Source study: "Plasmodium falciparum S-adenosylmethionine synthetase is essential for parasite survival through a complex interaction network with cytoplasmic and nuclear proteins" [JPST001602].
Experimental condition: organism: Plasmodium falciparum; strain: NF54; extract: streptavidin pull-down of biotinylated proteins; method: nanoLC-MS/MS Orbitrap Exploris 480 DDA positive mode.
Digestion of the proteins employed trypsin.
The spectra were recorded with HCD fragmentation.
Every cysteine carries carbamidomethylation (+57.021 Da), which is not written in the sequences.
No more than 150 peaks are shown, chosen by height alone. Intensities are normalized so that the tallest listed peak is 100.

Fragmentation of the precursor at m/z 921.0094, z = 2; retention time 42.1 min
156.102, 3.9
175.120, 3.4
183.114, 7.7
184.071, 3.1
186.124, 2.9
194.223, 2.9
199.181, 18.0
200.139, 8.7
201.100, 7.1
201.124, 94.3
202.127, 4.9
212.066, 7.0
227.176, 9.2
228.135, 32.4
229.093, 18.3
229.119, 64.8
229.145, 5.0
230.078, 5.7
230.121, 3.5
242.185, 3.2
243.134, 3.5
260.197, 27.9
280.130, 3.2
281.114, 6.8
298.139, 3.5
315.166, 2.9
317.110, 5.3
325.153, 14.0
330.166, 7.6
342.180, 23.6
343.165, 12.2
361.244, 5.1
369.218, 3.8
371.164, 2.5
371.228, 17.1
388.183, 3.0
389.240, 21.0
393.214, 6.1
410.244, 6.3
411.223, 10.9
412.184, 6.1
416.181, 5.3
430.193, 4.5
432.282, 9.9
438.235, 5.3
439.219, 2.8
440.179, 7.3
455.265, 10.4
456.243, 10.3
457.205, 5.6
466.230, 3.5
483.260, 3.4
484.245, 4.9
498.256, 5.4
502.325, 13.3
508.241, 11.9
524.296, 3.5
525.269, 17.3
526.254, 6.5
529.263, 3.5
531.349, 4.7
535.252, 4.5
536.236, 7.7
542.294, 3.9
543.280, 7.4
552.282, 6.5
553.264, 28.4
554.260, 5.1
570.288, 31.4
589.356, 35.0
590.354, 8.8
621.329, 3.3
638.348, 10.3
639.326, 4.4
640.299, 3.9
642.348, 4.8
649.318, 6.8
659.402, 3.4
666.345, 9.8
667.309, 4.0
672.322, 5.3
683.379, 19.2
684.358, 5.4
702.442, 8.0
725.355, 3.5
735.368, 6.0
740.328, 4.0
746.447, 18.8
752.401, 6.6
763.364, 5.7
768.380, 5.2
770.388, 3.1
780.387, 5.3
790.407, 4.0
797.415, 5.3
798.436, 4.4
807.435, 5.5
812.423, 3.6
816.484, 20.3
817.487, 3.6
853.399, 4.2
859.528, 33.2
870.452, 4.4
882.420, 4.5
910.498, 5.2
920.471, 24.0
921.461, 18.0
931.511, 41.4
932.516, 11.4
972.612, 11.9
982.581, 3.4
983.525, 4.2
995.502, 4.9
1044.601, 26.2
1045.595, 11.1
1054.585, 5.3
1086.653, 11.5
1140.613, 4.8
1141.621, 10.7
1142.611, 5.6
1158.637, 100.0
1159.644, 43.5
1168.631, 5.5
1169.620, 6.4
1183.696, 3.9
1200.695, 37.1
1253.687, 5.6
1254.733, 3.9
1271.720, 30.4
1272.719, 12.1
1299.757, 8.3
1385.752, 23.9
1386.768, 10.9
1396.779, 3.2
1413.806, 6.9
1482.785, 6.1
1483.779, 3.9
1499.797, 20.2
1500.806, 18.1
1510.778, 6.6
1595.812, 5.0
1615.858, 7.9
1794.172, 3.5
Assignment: DILNNINLDNLSIEIK
Confidence: confident
Elemental formula: C80H137N21O28 | Theoretical neutral mass: 1839.9942 Da | Mass error: +5.5 ppm | Bond coverage: 13 of 15 | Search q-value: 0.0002 | Measured neutral mass: 1840.004 Da | Order not fixed by the main ion series: D1-I2, I15-K16
Identified fragments:
mz,ion
260.20,y2
389.24,y3
502.33,y4
589.36,y5
702.44,y6
816.48,y7
931.51,y8
1044.60,y9
1158.64,y10
1271.72,y11
1385.75,y12
1499.80,y13
229.12,b2
456.24,b4
570.29,b5
683.38,b6
797.42,b7
910.50,b8
242.19,y2-H2O
371.23,y3-H2O
1141.62,y10-NH3
1482.79,y13-NH3
798.44,y14-NH3^2
438.24,b4-H2O
439.22,b4-NH3
552.28,b5-H2O
553.26,b5-NH3
666.35,b6-NH3
780.39,b7-NH3
201.12,a2
542.29,a5
200.14,int(LN-CO)
201.10,int(NN-CO)
228.14,int(LN)
229.09,int(NN)
230.08,int(DN)
243.13,int(IE)
315.17,int(NLS)
330.17,int(SIE)
342.18,int(LNN)
430.19,int(DNLS)
455.27,int(ILNN)
457.21,int(NLDN)
202.13,a2 isotope
230.12,b2 isotope
817.49,y7 isotope
932.52,y8 isotope
1159.64,y10 isotope
1272.72,y11 isotope
1483.78,y13-NH3 isotope
1500.81,y13 isotope
Probable co-eluting peptide: LLSDNVNNILSQVATLK, charge 2, m/z 921.52; its peaks: b2 227.18, y3 361.24, y4 432.28, y5 531.35, b5 543.28, b6 642.35, y8 859.53, y9 972.61, y10 1086.65, y11 1200.70, y12 1299.76, y13 1413.81, y15 1615.86